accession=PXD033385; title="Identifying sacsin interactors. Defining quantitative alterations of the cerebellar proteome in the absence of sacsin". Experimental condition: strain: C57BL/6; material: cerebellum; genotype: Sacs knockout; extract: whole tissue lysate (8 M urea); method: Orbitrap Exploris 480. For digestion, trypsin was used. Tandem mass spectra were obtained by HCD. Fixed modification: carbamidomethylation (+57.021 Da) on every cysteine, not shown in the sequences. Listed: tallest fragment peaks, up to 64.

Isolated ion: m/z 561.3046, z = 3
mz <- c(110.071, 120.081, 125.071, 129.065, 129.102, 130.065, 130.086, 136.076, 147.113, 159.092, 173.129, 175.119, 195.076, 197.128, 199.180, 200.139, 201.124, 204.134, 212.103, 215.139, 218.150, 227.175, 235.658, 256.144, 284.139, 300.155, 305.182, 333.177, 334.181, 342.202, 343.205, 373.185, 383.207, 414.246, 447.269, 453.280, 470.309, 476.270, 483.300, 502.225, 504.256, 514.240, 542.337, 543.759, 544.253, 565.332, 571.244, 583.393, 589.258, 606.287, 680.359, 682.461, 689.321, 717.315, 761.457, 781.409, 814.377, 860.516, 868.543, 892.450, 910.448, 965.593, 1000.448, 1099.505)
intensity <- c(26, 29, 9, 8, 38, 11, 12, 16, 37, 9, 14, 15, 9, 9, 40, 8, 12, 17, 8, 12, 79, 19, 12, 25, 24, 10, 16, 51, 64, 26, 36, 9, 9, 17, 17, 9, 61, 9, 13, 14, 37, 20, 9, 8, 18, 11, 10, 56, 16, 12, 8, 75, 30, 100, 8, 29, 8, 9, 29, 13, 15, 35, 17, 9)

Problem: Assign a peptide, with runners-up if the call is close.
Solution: RTDESQPWVLPVVR
Estimated confidence: 99%

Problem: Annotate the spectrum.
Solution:
- 175.119: y1 +R
- 470.309: y4 +PVV
- 235.658: y4++
- 583.393: y5 +L
- 682.461: y6 +V
- 868.543: y7 +W
- 965.593: y8 +P
- 483.300: y8++
- 373.185: b3 +RTD
- 502.225: b4 +E
- 589.258: b5 +S
- 717.315: b6 +Q
- 814.377: b7 +P
- 1000.448: b8 +W
- 453.280: y4-NH3
- 571.244: b5-H2O
- 689.321: a6
- 383.207: internal PWV
- 159.092: imm. W

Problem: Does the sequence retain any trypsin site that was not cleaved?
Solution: Missed cleavage count: 1; located after R1.

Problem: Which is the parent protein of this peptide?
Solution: Aspartate aminotransferase, cytoplasmic (Got1, P05201, Mus musculus), residues 42 to 55.

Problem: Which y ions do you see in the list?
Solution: y1, y4, y5, y6, y7 and y8.